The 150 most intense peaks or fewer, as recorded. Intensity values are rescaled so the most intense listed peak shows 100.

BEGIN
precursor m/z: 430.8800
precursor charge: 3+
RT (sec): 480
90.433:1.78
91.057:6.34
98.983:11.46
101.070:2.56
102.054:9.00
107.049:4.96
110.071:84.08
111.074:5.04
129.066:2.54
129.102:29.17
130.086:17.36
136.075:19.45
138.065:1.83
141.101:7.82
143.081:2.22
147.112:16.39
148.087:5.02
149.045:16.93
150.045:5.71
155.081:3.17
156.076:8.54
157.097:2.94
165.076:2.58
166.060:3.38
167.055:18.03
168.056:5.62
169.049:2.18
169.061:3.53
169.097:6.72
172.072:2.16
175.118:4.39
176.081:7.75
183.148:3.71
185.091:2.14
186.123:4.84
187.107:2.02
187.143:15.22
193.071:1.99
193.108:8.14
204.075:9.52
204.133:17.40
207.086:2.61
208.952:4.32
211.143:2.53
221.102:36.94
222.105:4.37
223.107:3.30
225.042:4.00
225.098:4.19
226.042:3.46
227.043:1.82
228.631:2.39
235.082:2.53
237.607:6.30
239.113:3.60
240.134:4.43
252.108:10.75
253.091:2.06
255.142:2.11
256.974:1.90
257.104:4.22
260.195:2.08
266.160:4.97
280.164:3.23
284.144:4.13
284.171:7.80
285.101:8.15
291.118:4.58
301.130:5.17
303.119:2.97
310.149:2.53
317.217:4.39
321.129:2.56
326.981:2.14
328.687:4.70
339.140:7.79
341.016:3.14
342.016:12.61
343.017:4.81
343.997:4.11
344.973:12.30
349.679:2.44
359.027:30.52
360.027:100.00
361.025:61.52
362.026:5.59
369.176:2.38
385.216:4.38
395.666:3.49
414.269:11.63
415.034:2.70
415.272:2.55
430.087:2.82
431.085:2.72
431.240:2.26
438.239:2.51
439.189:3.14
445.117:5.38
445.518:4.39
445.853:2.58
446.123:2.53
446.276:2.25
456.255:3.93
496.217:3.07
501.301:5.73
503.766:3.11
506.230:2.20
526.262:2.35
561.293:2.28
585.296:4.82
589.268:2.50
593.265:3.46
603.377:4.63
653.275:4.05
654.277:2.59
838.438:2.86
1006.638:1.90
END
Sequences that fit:
#1 M[Oxidation]HPAAEHSPLGK | very high, 99%
Modifications: oxidation on M1
Calculated mass: 1289.6187 Da
Mass error: -0.4 ppm
Intensity explained: 33%
Backbone bonds with an ion: 8 of 11
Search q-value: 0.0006
Order not fixed by the main ion series: M1-H2, P3-A4, A5-E6
Ions assigned: 110.07 Imm-H, 221.10 b2-CH4SO, 129.10 y1-H2O, 204.13 y2, 130.09 y1-NH3, 147.11 y1, 414.27 y4, 102.05 Imm-E, 285.10 b2, 501.30 y5, 111.07 Imm-H 13C, 186.12 y2-H2O, 240.13 int(PAA), 317.22 y3, 222.11 b2-CH4SO 13C, 257.10 a2, 653.28 b6, 395.67 b7++, 593.27 int(PAAEHS), 503.77 y10++, 838.44 y8, 654.28 b6 13C, 415.27 y4 13C, 589.27 b6-CH4SO, 369.18 int(PAAE), 506.23 int(PAAEH), 187.11 y2-NH3

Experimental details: For digestion, trypsin was used. Tandem mass spectra were obtained on Q Exactive by means of HCD fragmentation.